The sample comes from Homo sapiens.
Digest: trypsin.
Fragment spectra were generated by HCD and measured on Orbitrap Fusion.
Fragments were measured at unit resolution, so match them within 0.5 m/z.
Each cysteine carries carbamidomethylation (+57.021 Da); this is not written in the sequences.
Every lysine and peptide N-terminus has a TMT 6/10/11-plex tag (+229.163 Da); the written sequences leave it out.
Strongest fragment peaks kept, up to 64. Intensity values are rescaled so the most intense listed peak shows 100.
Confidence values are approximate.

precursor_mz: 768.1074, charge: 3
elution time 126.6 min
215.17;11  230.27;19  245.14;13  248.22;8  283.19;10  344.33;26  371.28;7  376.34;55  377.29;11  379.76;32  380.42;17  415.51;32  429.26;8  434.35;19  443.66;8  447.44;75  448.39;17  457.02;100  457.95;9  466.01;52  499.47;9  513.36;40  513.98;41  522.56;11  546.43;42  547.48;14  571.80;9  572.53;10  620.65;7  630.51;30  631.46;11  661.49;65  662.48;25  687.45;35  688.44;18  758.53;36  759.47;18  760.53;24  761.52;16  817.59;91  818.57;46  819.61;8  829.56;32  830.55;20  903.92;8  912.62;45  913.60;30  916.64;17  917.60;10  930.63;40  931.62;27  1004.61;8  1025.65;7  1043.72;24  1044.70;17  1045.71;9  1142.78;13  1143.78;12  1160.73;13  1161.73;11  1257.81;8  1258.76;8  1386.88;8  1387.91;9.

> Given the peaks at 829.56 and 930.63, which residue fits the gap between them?
The spacing of 101.07 matches threonine (T), whose residue mass is 101.05.

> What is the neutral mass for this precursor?
Mass (neutral) 2301.300 Da, computed as (m/z − 1.00728) × 3.

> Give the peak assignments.
376.34: y1 +K
447.44: y2 +A
546.43: y3 +V
661.49: y4 +D
760.53: y5 +V
817.59: y6 +G
916.64: y7 +V
1045.71: y8 +E
1160.73: y9 +D
434.35: b2 +GF
687.45: b5 +PVG
344.33: b5^2
758.53: b6 +A
379.76: b6^2
829.56: b7 +A
415.51: b7^2
930.63: b8 +T
466.01: b8^2
1043.72: b9 +L
522.56: b9^2
1142.78: b10 +V
1257.81: b11 +D
1386.88: b12 +E
429.26: y2-H2O
912.62: b8-H2O
1025.65: b9-H2O
620.65: b11-H2O^2
513.36: b3-H2O or b9-H2O^2
571.80: b10^2 or y9-H2O^2
630.51: b4 or y10^2
377.29: y1 isotope
448.39: y2 isotope
547.48: y3 isotope
662.48: y4 isotope
688.44: b5 isotope
759.47: b6 isotope
818.57: y6 isotope
830.55: b7 isotope
913.60: b8-H2O isotope
917.60: y7 isotope
931.62: b8 isotope
1044.70: b9 isotope
1161.73: y9 isotope
1387.91: b12 isotope

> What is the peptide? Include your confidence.
GFPVGAATLVDEVGVDVAK (confidence 99%)

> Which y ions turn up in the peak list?
y1, y2, y3, y4, y5, y6, y7, y8 and y9.

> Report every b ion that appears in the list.
b2, b5, b6, b7, b8, b9, b10, b11 and b12.

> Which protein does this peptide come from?
Trifunctional enzyme subunit alpha, mitochondrial (HADHA, P40939), residues 579 to 597.